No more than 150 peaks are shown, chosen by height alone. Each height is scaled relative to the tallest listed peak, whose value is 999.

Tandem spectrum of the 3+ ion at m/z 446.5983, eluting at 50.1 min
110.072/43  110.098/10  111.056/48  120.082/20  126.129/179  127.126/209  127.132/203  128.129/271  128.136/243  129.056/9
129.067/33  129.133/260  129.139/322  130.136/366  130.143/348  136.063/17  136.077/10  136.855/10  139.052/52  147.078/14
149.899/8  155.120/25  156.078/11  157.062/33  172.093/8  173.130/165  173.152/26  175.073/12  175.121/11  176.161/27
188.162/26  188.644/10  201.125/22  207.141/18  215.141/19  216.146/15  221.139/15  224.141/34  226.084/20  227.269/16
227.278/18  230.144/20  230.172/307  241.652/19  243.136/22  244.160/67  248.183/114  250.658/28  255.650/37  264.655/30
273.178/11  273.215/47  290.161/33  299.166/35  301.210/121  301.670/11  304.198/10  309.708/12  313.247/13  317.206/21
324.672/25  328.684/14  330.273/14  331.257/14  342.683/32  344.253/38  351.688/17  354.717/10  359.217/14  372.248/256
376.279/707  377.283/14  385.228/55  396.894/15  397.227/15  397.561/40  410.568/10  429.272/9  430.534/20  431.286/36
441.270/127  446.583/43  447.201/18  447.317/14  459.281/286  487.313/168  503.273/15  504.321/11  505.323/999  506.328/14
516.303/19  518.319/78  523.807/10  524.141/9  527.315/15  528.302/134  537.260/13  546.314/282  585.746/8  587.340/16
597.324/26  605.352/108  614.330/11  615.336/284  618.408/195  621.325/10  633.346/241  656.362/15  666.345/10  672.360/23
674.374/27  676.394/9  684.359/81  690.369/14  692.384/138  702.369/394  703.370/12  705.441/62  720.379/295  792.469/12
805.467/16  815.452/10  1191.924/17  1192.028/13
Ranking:
1) [TMT6plex]-AASSSSLEK[TMT6plex] (very strong, 99%)
PTMs: a TMT 6/10/11-plex tag on the N-terminus and a TMT 6/10/11-plex tag on K9; Precursor mass error: +9.5 ppm; Share of listed intensity explained: 83%; Cleavages seen: 8 of 8; Peptide ends: one end was not made by the enzyme
Peak labels: y1 376.279 | y1^2 188.644 | y2 505.323 | y3 618.408 | y3^2 309.708 | y4 705.441 | y5 792.469 | b1 301.210 | b2 372.248 | b3 459.281 | b4 546.314 | b5 633.346 | b6 720.379 | y2-18 487.313 | y2-18^2 244.160 | b3-18 441.270 | b4-18 528.302 | b5-18 615.336 | b6-18 702.369 | b7-18 815.452 | a1 273.215 | a2 344.253 | a3 431.286 | a4 518.319 | a5 605.352 | a6 692.384 | int(SS-28) 147.078 | int(SS-18) 157.062 | int(SL-28) 173.130 | int(SS) 175.073 | int(SL) 201.125 | int(LE-28) 215.141 | int(LE) 243.136 | cleaved tag 230.172 | reporter 126.129 | reporter 127.126 | reporter 127.132 | reporter 128.129 | reporter 128.136 | reporter 129.133 | reporter 129.139 | reporter 130.136 | reporter 130.143 | y1 isotope 377.283 | y2 isotope 506.328 | b6-18 isotope 703.370

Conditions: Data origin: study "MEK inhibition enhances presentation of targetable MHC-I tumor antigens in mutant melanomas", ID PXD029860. Organism of origin: Homo sapiens. Protein digestion was performed with trypsin. Mass spectrometer: Orbitrap Exploris 480. Fragmentation method: HCD.